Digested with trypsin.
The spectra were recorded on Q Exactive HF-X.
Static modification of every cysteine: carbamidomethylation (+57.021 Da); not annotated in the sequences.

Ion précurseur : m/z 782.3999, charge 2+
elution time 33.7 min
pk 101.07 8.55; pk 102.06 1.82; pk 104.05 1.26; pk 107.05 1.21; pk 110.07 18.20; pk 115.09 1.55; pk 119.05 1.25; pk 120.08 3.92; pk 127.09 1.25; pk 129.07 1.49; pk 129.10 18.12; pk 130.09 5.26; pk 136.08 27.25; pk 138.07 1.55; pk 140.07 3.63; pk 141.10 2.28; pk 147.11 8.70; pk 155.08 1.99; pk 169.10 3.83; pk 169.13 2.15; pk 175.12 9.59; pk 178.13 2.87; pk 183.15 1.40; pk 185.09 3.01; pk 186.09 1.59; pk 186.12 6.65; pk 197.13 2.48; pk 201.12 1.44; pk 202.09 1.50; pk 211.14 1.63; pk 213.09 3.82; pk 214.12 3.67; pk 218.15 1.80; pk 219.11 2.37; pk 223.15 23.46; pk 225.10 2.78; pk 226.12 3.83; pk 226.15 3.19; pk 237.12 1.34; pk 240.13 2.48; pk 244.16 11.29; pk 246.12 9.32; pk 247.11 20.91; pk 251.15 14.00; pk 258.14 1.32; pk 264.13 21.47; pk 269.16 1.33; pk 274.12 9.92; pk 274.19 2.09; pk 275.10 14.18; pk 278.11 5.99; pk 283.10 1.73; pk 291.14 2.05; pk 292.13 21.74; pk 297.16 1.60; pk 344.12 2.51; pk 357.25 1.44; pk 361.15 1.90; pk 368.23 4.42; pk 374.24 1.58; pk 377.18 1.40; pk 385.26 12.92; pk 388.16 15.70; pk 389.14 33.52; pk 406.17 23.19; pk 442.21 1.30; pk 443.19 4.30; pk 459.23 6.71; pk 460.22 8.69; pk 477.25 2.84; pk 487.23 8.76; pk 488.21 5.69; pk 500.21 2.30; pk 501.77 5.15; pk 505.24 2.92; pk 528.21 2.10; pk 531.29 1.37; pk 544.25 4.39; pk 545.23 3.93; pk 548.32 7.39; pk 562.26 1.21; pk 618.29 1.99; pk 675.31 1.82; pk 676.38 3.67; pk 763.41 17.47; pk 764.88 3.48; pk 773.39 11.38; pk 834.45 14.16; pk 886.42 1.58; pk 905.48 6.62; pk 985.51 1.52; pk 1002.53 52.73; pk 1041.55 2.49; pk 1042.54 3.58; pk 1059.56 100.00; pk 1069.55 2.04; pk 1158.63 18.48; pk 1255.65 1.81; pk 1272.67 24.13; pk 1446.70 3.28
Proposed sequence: QYNVGPAASQYPLR
Confidence: 99%
Competing matches: nothing close
PTMs: none
Error: +0.7 ppm
Share of listed intensity explained: 70%
Bond coverage: 11 of 13
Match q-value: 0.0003
Fragment matches: 175.12 y1, 385.26 y3, 548.32 y4, 676.38 y5, 763.41 y6, 834.45 y7, 905.48 y8, 1002.53 y9, 501.77 y9^2, 1059.56 y10, 1158.63 y11, 1272.67 y12, 292.13 b2, 406.17 b3, 505.24 b4, 562.26 b5, 368.23 y3-NH3, 531.29 y4-NH3, 985.51 y9-NH3, 1041.55 y10-H2O, 1042.54 y10-NH3, 1255.65 y12-NH3, 274.12 b2-H2O, 275.10 b2-NH3, 388.16 b3-H2O, 389.14 b3-NH3, 487.23 b4-H2O, 488.21 b4-NH3, 544.25 b5-H2O, 545.23 b5-NH3, 101.07 a1, 264.13 a2, 477.25 a4, 773.39 prec-H2O^2, 127.09 internal-GP-CO, 141.10 internal-PA-CO, 155.08 internal-GP, 169.10 internal-PA, 183.15 internal-PL-CO, 186.12 internal-NV-CO, 211.14 internal-PL, 214.12 internal-NV, 226.12 internal-GPA, 240.13 internal-PAA, 278.11 internal-YN, 297.16 internal-GPAA, 377.18 internal-YNV, 618.29 internal-PAASQY, 136.08 immonium Y